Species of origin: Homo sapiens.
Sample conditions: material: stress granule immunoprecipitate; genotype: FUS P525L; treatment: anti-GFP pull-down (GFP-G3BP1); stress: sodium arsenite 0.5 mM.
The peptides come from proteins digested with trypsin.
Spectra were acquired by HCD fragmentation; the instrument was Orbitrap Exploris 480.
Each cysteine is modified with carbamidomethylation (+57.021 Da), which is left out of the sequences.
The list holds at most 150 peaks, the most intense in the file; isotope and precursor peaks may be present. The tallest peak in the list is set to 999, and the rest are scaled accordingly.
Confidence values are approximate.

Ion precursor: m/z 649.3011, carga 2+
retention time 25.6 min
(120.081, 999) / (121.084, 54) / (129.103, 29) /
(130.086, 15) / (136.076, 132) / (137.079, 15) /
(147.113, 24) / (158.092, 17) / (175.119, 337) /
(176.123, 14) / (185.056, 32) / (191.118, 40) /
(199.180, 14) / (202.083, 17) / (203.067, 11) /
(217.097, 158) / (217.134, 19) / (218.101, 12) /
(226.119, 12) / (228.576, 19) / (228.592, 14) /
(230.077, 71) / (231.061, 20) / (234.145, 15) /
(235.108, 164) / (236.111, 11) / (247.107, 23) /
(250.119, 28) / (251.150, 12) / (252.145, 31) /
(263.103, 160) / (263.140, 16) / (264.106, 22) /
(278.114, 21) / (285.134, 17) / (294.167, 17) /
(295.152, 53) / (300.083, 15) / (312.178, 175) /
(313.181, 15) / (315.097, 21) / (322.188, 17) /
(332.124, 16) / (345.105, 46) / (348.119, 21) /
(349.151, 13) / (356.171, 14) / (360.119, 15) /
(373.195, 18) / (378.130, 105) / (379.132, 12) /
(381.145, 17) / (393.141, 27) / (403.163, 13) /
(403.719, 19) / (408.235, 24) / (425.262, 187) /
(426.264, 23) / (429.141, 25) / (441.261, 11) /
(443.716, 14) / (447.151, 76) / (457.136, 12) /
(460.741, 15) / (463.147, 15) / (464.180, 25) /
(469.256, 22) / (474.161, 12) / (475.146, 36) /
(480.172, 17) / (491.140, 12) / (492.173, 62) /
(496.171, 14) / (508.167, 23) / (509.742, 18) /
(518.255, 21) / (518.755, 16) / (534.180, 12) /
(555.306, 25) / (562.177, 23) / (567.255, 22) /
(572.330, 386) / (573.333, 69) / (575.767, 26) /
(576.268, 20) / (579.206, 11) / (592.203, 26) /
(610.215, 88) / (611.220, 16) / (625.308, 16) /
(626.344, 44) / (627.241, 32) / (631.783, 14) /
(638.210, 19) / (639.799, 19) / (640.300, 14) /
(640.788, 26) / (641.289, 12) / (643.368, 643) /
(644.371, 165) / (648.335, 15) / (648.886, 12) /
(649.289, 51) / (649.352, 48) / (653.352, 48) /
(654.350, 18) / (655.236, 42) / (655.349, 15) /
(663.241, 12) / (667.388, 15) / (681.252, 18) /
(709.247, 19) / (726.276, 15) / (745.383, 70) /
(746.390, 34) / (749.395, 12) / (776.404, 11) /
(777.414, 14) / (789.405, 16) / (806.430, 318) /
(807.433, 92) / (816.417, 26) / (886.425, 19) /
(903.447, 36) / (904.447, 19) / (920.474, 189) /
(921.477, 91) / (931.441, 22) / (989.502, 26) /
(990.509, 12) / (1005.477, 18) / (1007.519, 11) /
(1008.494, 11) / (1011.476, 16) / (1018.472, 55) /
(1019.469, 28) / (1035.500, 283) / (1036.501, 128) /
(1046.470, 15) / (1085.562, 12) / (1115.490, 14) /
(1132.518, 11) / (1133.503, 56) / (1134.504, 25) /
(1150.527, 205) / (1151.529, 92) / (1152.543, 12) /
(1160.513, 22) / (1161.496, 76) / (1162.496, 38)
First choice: FDDNYAFLHR
Reliability: 99%
Modified residues: none
Calculated mass: 1296.5887 Da
Error: -0.8 ppm
Explained intensity: 78%
Identified fragments: F immonium 120.081 | F immonium M+1 121.084 | Y immonium 136.076 | Y immonium M+1 137.079 | y_1-NH3 158.092 | y_1 175.119 | y_1 M+1 176.123 | int(DN-CO) 202.083 | int(DD-CO) 203.067 | int(DN) 230.077 | int(DD) 231.061 | a_2 235.108 | a_2 M+1 236.111 | int(NY-CO) 250.119 | int(LH) 251.150 | b_2 263.103 | b_2 M+1 264.106 | int(NY) 278.114 | y_2-H2O 294.167 | y_2-NH3 295.152 | y_2 312.178 | y_2 M+1 313.181 | y_5 2+ 322.188 | int(DDN) 345.105 | int(NYA) 349.151 | b_3-H2O 360.119 | b_3 378.130 | b_3 M+1 379.132 | int(DNY) 393.141 | y_6 2+ 403.719 | y_3-NH3 408.235 | y_3 425.262 | y_3 M+1 426.264 | y_7 2+ 460.741 | a_4 464.180 | int(AFLH) 469.256 | b_4-H2O 474.161 | b_4-NH3 475.146 | b_4 492.173 | int(DDNY) 508.167 | y_8-NH3 2+ 509.742 | y_8 2+ 518.255 | y_8 2+ M+1 518.755 | y_4-NH3 555.306 | y_9-NH3 2+ 567.255 | y_4 572.330 | y_4 M+1 573.333 | y_9 2+ 575.767 | y_9 2+ M+1 576.268 | y_5-NH3 626.344 | a_5 627.241 | b_5-NH3 638.210 | p-NH3 2+ 640.788 | p-NH3 2+ M+1 641.289 | y_5 643.368 | y_5 M+1 644.371 | b_5 655.236 | b_6-NH3 709.247 | b_6 726.276 | y_6-NH3 789.405 | y_6 806.430 | y_6 M+1 807.433 | y_7-NH3 903.447 | y_7-NH3 M+1 904.447 | y_7 920.474 | y_7 M+1 921.477 | y_8-NH3 1018.472 | y_8-NH3 M+1 1019.469 | y_8 1035.500 | y_8 M+1 1036.501 | y_9-H2O 1132.518 | y_9-NH3 1133.503 | y_9-NH3 M+1 1134.504 | y_9 1150.527 | y_9 M+1 1151.529